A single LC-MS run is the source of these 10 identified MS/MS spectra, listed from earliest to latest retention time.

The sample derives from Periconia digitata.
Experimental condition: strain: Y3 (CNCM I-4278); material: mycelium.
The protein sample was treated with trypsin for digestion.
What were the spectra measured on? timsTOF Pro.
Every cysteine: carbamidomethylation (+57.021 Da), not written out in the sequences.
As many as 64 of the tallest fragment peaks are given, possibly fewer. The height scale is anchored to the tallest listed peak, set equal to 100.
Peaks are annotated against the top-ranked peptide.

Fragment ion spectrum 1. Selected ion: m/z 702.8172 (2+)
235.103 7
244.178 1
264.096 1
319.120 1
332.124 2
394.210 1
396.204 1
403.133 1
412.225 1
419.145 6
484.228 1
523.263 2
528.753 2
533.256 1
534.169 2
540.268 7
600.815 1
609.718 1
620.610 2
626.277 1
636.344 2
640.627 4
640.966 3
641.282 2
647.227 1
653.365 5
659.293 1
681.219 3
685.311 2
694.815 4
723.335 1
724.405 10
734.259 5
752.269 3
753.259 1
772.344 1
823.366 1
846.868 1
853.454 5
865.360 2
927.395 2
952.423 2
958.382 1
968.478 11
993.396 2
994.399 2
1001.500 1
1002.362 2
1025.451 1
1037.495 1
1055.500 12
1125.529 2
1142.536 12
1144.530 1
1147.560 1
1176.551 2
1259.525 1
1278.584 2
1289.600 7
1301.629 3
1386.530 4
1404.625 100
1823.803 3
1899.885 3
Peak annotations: precursor at 1404.625, y10 at 1142.536, y9 at 1055.500, y8 at 968.478, y6 at 724.405, y11 at 1289.600, a2 at 235.103, b4-H2O at 419.145, b7-H2O at 734.259, y7 at 853.454, y5 at 653.365, b7 at 752.269, b6 at 681.219, y4-NH3 at 523.263, y5-NH3 at 636.344, y10-NH3 at 1125.529, b5-H2O at 534.169, b3-H2O at 332.124, b8 at 865.360, b9 iso1 at 994.399, b9 at 993.396, y9-H2O at 1037.495, y3 at 412.225
Sequence: DFSSDEALQQHK
P(correct): 99%
Bonds covered: 9 of 11; Residues the ladder does not order: Q10-K12

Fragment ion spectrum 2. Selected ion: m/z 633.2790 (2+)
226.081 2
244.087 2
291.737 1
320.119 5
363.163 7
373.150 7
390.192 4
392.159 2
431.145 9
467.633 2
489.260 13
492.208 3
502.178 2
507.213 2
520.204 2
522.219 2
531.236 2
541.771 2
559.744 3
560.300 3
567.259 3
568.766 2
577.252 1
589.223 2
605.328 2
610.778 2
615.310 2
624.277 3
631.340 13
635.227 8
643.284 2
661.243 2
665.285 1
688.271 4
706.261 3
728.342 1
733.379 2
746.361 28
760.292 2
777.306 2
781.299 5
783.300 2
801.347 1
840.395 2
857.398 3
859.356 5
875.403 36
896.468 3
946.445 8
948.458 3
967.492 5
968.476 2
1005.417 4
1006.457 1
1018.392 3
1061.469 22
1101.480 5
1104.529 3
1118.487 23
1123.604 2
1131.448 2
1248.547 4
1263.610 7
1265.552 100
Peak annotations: precursor at 1265.552, y8 at 875.403, y7 at 746.361, y11 at 1118.487, y10 at 1061.469, y6 at 631.340, y4 at 489.260, b6 at 635.227, y9 at 946.445, b4-H2O at 373.150, y11-NH3 at 1101.480, b3 at 320.119, b10 at 1005.417, b7-H2O at 688.271, y3 at 390.192, b7 at 706.261, precursor-H2O++ at 624.277, y5 at 560.300, y11++ at 559.744, a5 at 492.208, y8-H2O at 857.398, b5 at 520.204, y10++ at 531.236, b8 at 777.306, y7-H2O at 728.342
Sequence: FGDAEDAAVENK
P(correct): 99%
Bonds covered: 10 of 11; Residues the ladder does not order: N11-K12

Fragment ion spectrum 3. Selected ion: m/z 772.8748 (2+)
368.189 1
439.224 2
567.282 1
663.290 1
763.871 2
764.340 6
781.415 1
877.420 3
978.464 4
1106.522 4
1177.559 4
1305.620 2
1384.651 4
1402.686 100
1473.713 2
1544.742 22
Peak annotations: y13 at 1402.686, precursor at 1544.742, y6 at 764.340, y8 at 978.464, y9 at 1106.522, y13-H2O at 1384.651, y10 at 1177.559, y7 at 877.420, precursor-H2O++ at 763.871, b6 at 439.224, y14 at 1473.713, y12 at 1305.620, b9 at 781.415, y5 at 663.290, b7 at 567.282, b5 at 368.189
Sequence: AAPGAAQTITETEER
P(correct): 99%
Bonds covered: 9 of 14; Residues the ladder does not order: G4-A5, E11-R15

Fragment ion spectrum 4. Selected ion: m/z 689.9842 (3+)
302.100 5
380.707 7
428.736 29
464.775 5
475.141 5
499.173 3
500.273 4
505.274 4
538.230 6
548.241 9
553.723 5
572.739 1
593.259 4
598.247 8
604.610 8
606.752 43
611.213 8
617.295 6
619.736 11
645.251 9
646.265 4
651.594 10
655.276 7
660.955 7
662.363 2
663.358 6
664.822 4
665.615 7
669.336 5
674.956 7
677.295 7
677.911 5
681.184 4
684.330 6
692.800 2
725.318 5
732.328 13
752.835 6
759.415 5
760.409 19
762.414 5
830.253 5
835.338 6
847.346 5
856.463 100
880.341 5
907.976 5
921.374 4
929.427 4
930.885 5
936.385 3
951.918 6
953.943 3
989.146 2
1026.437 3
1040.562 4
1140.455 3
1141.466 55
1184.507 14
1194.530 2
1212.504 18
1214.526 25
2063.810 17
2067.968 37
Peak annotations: y7 at 856.463, b10 at 1141.466, b11++ at 606.752, precursor at 2067.968, y7++ at 428.736, b11 at 1212.504, a11 at 1184.507, b11-NH3++ at 598.247, b12++ at 655.276, precursor-NH3+++ at 684.330, y6 at 759.415, b12-H2O++ at 646.265, y16++ at 929.427, b9 at 1026.437, y5 at 662.363
Sequence: PLRDDAEDNDAPPPQVYR
P(correct): 90%
Bonds covered: 6 of 17; Residues the ladder does not order: P1-L2, R3-N9, P14-R18

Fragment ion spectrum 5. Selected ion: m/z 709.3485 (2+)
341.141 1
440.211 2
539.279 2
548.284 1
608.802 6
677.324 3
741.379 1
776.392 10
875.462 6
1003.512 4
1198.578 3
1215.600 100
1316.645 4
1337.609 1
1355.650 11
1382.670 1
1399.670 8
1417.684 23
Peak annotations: y10 at 1215.600, precursor at 1417.684, y6 at 776.392, y7 at 875.462, y8 at 1003.512, y11 at 1316.645, y5 at 677.324, y10-NH3 at 1198.578, int. PDQVV at 539.279, int. PDQV at 440.211, int. PDQ at 341.141, y4 at 548.284, b7 at 741.379
Sequence: TTPDQVVEQICK
P(correct): 99%
Bonds covered: 7 of 11; Residues the ladder does not order: P3-D4, Q9-K12

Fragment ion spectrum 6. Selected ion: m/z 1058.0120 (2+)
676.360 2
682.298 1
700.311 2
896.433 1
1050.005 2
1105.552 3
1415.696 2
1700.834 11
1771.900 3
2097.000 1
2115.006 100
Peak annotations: precursor at 2115.006, y17 at 1700.834, y11 at 1105.552, y18 at 1771.900, b7 at 700.311, y14 at 1415.696, y6 at 676.360, b9 at 896.433, b7-H2O at 682.298
Sequence: DLDAPTSPVNPSSASPFSPTK
P(correct): 90%
Bonds covered: 6 of 20; Residues the ladder does not order: D1-D3, P5-S7, P8-V9, P11-S15, P16-K21

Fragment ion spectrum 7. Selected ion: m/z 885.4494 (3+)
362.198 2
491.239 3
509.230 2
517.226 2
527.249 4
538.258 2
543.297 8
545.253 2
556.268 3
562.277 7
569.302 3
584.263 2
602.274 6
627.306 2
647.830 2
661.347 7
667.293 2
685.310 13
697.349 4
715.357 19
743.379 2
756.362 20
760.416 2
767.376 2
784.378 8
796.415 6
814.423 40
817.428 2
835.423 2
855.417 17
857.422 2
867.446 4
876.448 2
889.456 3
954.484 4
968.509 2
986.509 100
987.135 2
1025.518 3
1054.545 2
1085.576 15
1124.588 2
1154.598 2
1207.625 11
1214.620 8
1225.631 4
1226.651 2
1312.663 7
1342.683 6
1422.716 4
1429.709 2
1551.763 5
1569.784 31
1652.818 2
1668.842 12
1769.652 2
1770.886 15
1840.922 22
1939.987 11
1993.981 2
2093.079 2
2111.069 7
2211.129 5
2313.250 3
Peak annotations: y9 at 986.509, b9 at 814.423, b17 at 1569.784, y18 at 1840.922, b8 at 715.357, y10 at 1085.576, b18 at 1668.842, y19 at 1939.987, b14-H2O at 1207.625, y11 at 1214.620, y10++ at 543.297, y6 at 661.347, b15 at 1312.663, y5 at 562.277, b7 at 602.274, y12 at 1342.683, b9-H2O at 796.415, b17-H2O at 1551.763, y22 at 2211.129, b10-H2O at 867.446, b8-H2O at 697.349, b16-H2O at 1422.716, b14 at 1225.631, b6-H2O at 527.249, int. PATASQ at 556.268, y8 at 889.456, y4 at 491.239, b7-H2O at 584.263, b21 at 1993.981, y13 at 1429.709, y7 at 760.416, y17-H2O++ at 876.448, b22 at 2093.079, b6 at 545.253, y7-NH3 at 743.379, y3 at 362.198, y9-H2O at 968.509, b13 at 1154.598
Sequence: AAEATTGLVAPATASQEVPEVVAESQK
P(correct): 99%
Bonds covered: 17 of 26; Residues the ladder does not order: A1-T5, A10-T13, S25-K27

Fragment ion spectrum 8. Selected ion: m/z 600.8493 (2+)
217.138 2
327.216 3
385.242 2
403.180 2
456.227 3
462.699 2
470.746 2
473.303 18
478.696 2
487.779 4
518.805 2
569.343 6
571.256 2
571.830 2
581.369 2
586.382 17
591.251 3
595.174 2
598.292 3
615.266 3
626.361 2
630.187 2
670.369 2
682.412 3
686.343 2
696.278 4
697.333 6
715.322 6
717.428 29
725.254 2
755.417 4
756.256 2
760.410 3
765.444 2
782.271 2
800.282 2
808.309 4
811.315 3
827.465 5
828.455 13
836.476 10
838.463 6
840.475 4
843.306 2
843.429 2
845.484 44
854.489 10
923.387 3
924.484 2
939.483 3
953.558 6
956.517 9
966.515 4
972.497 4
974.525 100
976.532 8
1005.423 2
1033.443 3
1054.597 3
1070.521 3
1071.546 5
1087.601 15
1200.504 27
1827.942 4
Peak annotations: y8 at 974.525, y7 at 845.484, y6 at 717.428, y4 at 473.303, y5 at 586.382, y9 at 1087.601, y7-NH3 at 828.455, y8-H2O at 956.517, y8++ at 487.779, b5-NH3 at 598.292, b9 at 1054.597, b8-NH3 at 924.484
Sequence: LLEQMINVIK
P(correct): 99%
Bonds covered: 7 of 9; Residues the ladder does not order: N7-I9

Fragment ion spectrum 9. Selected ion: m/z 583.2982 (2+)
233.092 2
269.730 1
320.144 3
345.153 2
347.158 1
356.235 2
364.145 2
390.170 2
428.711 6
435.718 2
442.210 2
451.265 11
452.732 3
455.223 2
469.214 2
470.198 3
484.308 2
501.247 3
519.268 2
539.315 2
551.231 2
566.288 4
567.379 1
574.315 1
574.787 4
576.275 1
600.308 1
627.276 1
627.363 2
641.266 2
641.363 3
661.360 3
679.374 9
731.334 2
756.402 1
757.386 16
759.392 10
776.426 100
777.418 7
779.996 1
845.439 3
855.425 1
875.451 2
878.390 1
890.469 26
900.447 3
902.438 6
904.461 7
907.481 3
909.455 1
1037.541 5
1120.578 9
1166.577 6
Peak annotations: y6 at 776.426, y7 at 890.469, y3 at 451.265, y6-NH3 at 759.392, y5 at 679.374, y8 at 1037.541, y4 at 566.288, precursor-NH3++ at 574.787, b5-NH3 at 470.198, y5-H2O at 661.360, y8++ at 519.268, b5-H2O at 469.214, b4 at 390.170, b6 at 600.308, b8 at 878.390
Sequence: AGFNPLDYIR
P(correct): 99%
Bonds covered: 7 of 9; Residues the ladder does not order: A1-G2, I9-R10

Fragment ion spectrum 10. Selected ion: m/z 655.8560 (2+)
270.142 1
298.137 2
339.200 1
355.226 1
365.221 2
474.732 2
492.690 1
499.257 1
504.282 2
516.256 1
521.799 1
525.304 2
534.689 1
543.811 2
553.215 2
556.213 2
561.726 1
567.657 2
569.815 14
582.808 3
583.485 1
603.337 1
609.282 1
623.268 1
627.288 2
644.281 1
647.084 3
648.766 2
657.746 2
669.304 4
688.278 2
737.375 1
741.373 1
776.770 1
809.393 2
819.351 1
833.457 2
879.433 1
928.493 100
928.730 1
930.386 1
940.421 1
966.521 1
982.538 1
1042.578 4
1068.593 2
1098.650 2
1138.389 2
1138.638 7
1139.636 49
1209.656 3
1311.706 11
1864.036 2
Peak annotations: y8 at 928.493, y10++ at 569.815, y10 at 1138.638, int. PDLDDI at 669.304, y11 at 1209.656, b4-H2O at 365.221, b3 at 270.142, y5 at 603.337
Sequence: TAPLPDLDDILK
P(correct): 90%
Bonds covered: 5 of 11; Residues the ladder does not order: P5-L7, D8-K12